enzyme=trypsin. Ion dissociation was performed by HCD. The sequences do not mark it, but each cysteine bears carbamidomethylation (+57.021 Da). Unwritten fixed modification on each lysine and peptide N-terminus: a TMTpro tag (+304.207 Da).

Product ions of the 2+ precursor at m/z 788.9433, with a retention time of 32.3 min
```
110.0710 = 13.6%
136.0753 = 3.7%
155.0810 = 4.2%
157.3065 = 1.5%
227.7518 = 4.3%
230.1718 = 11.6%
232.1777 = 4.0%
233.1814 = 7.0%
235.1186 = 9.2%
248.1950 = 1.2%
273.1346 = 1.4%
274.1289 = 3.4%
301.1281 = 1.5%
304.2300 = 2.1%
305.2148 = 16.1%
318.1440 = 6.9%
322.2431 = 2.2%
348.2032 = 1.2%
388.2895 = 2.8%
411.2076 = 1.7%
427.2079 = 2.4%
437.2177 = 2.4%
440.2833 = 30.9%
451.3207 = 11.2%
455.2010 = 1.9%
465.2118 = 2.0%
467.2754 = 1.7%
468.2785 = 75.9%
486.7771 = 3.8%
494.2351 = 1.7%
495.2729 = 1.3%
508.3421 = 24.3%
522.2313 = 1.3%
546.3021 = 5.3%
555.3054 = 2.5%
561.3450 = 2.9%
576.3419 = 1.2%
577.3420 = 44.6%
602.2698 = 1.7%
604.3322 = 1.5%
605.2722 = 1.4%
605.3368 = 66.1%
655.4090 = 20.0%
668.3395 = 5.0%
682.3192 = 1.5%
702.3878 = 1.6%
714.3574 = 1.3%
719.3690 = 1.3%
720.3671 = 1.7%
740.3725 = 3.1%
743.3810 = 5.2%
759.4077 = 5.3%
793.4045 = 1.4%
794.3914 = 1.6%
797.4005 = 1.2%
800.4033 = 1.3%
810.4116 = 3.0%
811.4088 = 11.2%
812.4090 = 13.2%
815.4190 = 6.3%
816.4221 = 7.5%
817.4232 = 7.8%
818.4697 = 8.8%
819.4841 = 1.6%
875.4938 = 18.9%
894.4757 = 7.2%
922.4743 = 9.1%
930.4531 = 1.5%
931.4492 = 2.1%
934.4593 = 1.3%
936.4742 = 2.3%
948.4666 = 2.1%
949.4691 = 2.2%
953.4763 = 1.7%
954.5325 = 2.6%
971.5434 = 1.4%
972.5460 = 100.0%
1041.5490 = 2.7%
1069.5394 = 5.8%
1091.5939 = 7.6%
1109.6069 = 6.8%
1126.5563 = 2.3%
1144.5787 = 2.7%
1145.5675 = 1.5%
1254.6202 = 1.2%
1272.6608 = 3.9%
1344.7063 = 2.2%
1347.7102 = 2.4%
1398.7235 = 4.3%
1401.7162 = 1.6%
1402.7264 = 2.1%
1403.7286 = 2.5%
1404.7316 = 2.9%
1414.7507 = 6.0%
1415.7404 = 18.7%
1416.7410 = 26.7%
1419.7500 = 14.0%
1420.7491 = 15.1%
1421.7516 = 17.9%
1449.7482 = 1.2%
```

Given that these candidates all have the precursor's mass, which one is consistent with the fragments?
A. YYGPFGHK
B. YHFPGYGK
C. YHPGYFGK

Pick C, YHPGYFGK.

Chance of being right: 0.99
Marked peaks:
y1	451.3207
y2	508.3421
y3	655.4090
y4	818.4697
y5	875.4938
y6	972.5460
y6++	486.7771
y7	1109.6069
y7++	555.3054
b1	468.2785
b2	605.3368
b3	702.3878
b4	759.4077
b5	922.4743
b6	1069.5394
b7	1126.5563
a1	440.2833
a2	577.3420
a5	894.4757
a6	1041.5490
PG internal	155.0810
HP internal	235.1186
PGY internal	318.1440
HPGY internal	455.2010
PGYF internal	465.2118
PGYFG internal	522.2313
Imm-H	110.0710
Imm-Y	136.0753
intact tag	305.2148